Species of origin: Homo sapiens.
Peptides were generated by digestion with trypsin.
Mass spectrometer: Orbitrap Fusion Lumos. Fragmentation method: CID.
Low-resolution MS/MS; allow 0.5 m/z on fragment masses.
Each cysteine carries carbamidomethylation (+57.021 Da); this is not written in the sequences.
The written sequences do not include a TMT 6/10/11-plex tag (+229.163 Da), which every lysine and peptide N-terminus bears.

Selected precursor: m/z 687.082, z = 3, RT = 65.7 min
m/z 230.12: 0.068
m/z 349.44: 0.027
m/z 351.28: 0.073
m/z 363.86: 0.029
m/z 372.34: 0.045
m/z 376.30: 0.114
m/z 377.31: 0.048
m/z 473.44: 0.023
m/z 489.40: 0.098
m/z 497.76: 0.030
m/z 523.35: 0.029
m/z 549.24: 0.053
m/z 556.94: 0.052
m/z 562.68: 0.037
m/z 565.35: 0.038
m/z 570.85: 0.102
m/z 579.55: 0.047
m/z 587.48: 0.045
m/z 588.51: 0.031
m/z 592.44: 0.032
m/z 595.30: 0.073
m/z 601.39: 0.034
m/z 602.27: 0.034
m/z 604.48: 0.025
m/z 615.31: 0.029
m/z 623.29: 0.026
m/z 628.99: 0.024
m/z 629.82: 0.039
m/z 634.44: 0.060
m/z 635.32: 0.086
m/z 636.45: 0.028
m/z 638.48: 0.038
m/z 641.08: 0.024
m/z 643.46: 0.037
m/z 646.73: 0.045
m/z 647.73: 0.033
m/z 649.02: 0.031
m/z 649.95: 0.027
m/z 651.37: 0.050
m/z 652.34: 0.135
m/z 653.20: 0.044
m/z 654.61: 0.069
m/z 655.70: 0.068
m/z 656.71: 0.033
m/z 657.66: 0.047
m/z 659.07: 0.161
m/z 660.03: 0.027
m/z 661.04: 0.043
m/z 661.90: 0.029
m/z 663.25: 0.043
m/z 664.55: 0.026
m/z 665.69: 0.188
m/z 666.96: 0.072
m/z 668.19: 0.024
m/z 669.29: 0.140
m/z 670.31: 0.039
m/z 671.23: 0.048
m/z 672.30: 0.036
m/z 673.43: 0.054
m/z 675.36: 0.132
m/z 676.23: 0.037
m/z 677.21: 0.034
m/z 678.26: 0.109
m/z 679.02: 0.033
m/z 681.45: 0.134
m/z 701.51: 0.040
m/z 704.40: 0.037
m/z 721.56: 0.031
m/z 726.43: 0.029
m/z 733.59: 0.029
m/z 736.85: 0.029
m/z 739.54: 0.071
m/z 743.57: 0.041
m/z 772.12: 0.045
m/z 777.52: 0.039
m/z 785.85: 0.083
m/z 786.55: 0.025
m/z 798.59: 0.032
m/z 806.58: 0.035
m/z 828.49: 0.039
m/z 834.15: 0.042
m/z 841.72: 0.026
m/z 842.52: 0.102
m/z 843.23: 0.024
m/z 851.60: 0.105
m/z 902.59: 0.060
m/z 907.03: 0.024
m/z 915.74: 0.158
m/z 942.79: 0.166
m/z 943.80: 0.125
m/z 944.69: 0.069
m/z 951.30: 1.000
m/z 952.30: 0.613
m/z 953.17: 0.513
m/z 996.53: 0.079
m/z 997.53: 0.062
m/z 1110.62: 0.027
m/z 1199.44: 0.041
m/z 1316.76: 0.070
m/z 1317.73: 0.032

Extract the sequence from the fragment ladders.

Charge 3+ and m/z 687.082 put the neutral mass of the precursor at 2058.224 Da.

y ladder from the C-terminus, baseline water + proton = 19.018:
y1 376.30: +357.28 = K(+229.16)
y2 489.40: +113.10 = L/I
y3 652.34: +162.94 = Y
y4 739.54: +87.20 = S
y5 902.59: +163.05 = Y
y(n) 1316.76: +414.17 = possibly G + K(+229.16) (order not shown)
What remains between the final y ion and the whole peptide (MH+)? 742.47 = possibly K(+229.16) + R, after taking off the terminal +229.16 (order not shown)

b-ion series, N-terminus onward, starting at 1.007 (a proton):
b1 587.48: +586.47 = K(+229.16) with the terminal +229.16
b2 743.57: +156.09 = R

Together the steps give KR[414.17 Da]YSYLK, with each open stretch written as its mass. L stands for leucine or isoleucine, which have the same mass.

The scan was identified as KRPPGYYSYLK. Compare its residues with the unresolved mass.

414.17 = PPGY (calculated 414.190)
Total: 2058.223 Da calculated, 2058.224 Da from the precursor.

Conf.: 99%
Assignments:
376.30  y1
489.40  y2
652.34  y3
739.54  y4
902.59  y5
1316.76  y9
659.07  y9(2+)
587.48  b1
743.57  b2
785.85  b9(2+)
842.52  b10(2+)
635.32  y3-17
570.85  b6-17(2+) or b6-18(2+)
681.45  p-18(3+)
636.45  y3-17+i
653.20  y3+i
1317.73  y9+i